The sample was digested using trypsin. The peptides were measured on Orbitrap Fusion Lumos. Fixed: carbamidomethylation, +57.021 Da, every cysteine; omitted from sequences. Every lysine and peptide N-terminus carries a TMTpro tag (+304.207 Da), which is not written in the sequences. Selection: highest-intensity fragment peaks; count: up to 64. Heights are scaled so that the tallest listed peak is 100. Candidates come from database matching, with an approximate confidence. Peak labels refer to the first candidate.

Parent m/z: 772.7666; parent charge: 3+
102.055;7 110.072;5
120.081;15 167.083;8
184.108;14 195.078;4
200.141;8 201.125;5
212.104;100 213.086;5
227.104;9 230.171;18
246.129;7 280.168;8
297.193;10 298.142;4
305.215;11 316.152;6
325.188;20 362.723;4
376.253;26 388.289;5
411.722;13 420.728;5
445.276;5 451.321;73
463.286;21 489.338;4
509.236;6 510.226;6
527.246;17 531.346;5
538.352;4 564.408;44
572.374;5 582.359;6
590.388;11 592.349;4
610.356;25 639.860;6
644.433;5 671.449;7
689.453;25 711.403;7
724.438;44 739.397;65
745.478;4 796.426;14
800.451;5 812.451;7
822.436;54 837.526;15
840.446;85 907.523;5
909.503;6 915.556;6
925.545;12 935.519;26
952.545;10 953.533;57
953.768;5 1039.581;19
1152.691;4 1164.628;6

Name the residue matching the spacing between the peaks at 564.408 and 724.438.
The spacing comes out at 160.030. That corresponds to cysteine (C) with carbamidomethylation, residue mass 160.031.

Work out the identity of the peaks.
451.32: y1 +K
564.41: y2 +L
724.44: y3 +C
362.72: y3²⁺
837.53: y4 +L
952.55: y5 +D
1039.58: y6 +S
376.25: b1 +A
463.29: b2 +S
610.36: b3 +F
739.40: b4 +E
840.45: b5 +T
953.53: b6 +L
1164.63: b8 +PN
445.28: b2-H2O
592.35: b3-H2O
822.44: b5-H2O
935.52: b6-H2O
582.36: a3
711.40: a4
812.45: a5
184.11: int PN-CO
201.13: int IS
212.10: int PN
298.14: int ISD-H2O
316.15: int ISD
325.19: int LPN
527.25: int PNISD
102.06: imm. E
120.08: imm. F
305.22: whole tag

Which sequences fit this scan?
ASFETLPNISDLCLK 99%

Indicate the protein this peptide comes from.
Mitochondrial fission regulator 1-like (Mtfr1l, Q9CWE0), residues 37 to 51.